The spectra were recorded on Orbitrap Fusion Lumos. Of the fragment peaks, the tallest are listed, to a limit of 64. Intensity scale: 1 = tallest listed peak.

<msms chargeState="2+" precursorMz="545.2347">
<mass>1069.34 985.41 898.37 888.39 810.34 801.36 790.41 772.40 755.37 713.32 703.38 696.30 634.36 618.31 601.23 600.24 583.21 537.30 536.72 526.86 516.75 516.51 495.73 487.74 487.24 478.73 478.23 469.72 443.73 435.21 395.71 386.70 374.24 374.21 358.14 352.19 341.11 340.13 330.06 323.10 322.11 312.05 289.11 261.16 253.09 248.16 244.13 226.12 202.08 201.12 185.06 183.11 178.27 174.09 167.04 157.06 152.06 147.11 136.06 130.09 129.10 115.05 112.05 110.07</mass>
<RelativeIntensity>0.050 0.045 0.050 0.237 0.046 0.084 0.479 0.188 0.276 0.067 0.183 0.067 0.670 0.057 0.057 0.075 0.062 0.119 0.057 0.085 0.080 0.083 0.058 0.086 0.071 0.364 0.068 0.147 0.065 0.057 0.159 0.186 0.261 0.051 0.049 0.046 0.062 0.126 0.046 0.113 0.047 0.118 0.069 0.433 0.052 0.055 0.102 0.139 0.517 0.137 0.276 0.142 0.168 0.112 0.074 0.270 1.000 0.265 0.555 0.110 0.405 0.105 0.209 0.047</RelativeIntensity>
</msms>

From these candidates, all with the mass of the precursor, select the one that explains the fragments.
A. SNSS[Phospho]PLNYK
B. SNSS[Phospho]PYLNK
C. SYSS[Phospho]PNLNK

B, SNSS[Phospho]PYLNK. b and y ion matches: 7 for A, 9 for B and 3 for C.

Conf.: 0.99
Identified fragments: y5+ at 634.36; b2+ at 202.08; y7-H3PO4+ at 790.41; y2+ at 261.16; y1-H2O+ at 129.10; b2-NH3+ at 185.06; y1+ at 147.11; y3+ at 374.24; y7+ at 888.39; y6-H3PO4+ at 703.38; y7-H3PO4++ at 395.71; y4+ at 537.30; a2+ at 174.09; y1-NH3+ at 130.09; y2-NH3+ at 244.13; y6+ at 801.36; b3+ at 289.11; prec-NH3++ at 536.72; int(PYL) at 374.21; b4-H3PO4+ at 358.14; y6-H3PO4++ at 352.19; y8-NH3+ at 985.41